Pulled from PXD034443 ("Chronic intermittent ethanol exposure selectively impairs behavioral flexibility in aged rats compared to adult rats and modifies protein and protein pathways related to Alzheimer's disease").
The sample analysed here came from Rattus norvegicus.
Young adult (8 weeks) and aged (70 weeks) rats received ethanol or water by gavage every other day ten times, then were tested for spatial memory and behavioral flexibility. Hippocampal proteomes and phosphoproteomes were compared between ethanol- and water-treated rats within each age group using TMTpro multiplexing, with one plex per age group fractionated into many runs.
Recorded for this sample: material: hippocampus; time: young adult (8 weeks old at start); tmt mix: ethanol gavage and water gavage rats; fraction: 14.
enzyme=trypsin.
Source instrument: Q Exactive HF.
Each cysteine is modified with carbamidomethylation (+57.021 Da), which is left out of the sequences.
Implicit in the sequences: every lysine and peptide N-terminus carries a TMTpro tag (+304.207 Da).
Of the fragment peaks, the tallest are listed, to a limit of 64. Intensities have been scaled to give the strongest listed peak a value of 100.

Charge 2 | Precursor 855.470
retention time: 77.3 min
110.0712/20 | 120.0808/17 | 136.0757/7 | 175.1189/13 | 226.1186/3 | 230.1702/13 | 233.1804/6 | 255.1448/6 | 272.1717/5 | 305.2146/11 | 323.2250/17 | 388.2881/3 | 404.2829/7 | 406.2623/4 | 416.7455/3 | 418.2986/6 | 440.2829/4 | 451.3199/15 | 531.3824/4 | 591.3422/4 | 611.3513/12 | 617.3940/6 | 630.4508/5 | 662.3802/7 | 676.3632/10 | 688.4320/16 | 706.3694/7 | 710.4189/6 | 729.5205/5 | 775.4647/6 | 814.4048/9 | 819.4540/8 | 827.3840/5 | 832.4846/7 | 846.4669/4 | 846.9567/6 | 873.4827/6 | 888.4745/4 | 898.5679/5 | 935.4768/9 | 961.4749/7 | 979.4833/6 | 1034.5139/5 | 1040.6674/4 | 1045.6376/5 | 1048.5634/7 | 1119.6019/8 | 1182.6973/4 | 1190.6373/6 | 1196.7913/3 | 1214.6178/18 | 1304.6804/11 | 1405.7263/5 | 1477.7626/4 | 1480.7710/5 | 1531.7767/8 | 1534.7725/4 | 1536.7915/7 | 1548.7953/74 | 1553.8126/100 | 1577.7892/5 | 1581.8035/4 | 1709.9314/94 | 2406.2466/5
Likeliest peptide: TNAALGFSQMLPR
Confidence: very strong
Alternative assignments: none
Formula: C69[13C]7H125N19[15N]2O21S
Calculated monoisotopic mass: 1708.9255 Da
Taxon: Rattus norvegicus
Order not shown by the fragments: F7-L11
What each peak is:
m/z 120.0808: imm(F)
m/z 175.1189: y(1)
m/z 255.1448: y(2)-NH3
m/z 272.1717: y(2)
m/z 305.2146: whole tag
m/z 406.2623: b(1)
m/z 591.3422: b(3)
m/z 662.3802: b(4)
m/z 775.4647: b(5)
m/z 832.4846: b(6)
m/z 846.4669: parent-H2O²⁺
m/z 846.9567: parent-NH3²⁺
m/z 935.4768: y(8)
m/z 1048.5634: y(9)
m/z 1119.6019: y(10)
m/z 1190.6373: y(11)
m/z 1304.6804: y(12)
m/z 1709.9314: parent
Probably co-isolated: QDGTLCLQEPGVFPQEVADR (3+, m/z 855.10): b(4) 706.3694, y(7) 814.4048, b(5) 819.4540, y(8) 961.4749, b(6) 979.4833, y(11) 1214.6178